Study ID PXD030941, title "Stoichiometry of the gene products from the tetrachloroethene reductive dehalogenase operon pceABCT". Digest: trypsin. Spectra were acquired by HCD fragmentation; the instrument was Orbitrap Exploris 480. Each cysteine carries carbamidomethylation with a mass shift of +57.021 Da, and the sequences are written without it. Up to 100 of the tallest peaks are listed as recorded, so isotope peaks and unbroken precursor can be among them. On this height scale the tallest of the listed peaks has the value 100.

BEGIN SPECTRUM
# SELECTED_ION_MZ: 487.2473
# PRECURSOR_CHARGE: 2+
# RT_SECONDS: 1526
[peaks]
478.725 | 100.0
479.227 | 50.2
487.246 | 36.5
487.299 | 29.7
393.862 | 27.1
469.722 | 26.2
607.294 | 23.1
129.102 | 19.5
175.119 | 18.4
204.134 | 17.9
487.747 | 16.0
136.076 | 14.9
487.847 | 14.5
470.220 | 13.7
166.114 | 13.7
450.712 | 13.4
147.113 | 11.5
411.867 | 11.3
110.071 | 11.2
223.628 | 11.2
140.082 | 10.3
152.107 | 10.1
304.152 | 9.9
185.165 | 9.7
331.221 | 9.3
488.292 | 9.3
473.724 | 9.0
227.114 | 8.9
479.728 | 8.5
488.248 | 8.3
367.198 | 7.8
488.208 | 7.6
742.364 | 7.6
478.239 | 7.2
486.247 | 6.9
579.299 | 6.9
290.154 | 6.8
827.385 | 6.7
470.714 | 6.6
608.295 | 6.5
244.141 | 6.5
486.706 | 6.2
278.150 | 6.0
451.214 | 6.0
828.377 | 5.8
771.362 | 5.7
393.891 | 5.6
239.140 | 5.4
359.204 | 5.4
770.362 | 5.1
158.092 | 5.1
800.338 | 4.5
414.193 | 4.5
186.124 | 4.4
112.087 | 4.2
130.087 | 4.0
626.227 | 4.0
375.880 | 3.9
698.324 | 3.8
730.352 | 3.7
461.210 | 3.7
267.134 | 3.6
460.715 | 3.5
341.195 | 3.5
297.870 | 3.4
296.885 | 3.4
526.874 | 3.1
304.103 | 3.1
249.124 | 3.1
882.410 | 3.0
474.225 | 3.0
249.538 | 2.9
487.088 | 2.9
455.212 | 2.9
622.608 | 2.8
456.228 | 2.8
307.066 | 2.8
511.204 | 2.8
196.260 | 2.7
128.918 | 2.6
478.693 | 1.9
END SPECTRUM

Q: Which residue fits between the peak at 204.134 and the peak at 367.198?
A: Measured gap 163.064 versus residue mass 163.063: a match to tyrosine (Y).

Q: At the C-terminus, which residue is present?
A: K, that is, lysine.

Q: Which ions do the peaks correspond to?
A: y1 = 147.11, y2 = 204.13, y3 = 367.20, y6 = 730.35, b2 = 244.14, b3 = 341.20, b5 = 607.29, b5++ = 304.15, b6 = 770.36, b7 = 827.39, b7++ = 414.19, y1-H2O = 129.10, y1-NH3 = 130.09, y2-H2O = 186.12, y4-H2O = 486.25, b2-NH3 = 227.11, a5 = 579.30, a6 = 742.36, p-H2O++ = 478.24, p++ = 487.25, imm H = 110.07, imm R-NH3 = 112.09, imm Y = 136.08, p++ isotope = 487.75, p++ 2nd isotope = 488.25, b5 isotope = 608.30

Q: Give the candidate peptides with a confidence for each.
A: SRPEHYGK
Probability: 95%

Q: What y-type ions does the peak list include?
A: y1, y2, y3 and y6.

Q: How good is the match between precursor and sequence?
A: Calculated m/z 487.2461 implies an error of +2.4 ppm.